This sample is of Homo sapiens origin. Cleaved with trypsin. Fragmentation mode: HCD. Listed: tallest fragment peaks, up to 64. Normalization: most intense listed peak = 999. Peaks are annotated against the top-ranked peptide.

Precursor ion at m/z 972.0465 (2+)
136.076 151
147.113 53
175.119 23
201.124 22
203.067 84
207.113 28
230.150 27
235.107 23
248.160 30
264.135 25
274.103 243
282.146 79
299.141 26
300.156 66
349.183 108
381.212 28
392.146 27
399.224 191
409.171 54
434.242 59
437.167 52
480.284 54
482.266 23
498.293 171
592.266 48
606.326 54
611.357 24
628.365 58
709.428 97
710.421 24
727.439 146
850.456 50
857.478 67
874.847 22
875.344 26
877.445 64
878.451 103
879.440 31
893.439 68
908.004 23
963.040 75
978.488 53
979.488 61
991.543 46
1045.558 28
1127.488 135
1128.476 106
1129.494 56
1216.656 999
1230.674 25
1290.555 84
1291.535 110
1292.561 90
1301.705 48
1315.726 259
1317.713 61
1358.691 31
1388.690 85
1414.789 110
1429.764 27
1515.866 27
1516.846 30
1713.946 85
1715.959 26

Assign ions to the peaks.
175.119 is y1 +R, 349.183 is y3 +SS, 592.266 is y6 +AGD, 893.439 is y9 +STI, 1216.656 is y12 +PLI, 1315.726 is y13 +V, 1414.789 is y14 +V, 1515.866 is y15 +T, 1713.946 is y17 +PT, 857.478 is y17^2, 908.004 is y18^2 +T, 230.150 is b2 +KT, 628.365 is b6, 727.439 is b7 +V, 709.428 is b7-18, 710.421 is b7-17, 611.357 is b12-17^2, 963.040 is precursor-18^2, 201.124 is TV internal, 203.067 is DS internal, 282.146 is TPT-18 internal, 300.156 is TPT internal, 399.224 is PTTV internal, 498.293 is PTTVV internal

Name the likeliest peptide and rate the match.
KTPTTVVPLISTIAGDSSR
Posterior probability: 0.99

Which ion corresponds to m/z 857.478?
The ion at m/z 857.478 is y17^2, corresponding to the last 17 residues (PTTVVPLISTIAGDSSR), charge 2+.

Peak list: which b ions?
b2, b6 and b7.

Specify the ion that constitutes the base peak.
That peak, m/z 1216.656, is y12: the last 12 residues (PLISTIAGDSSR), charge 1+.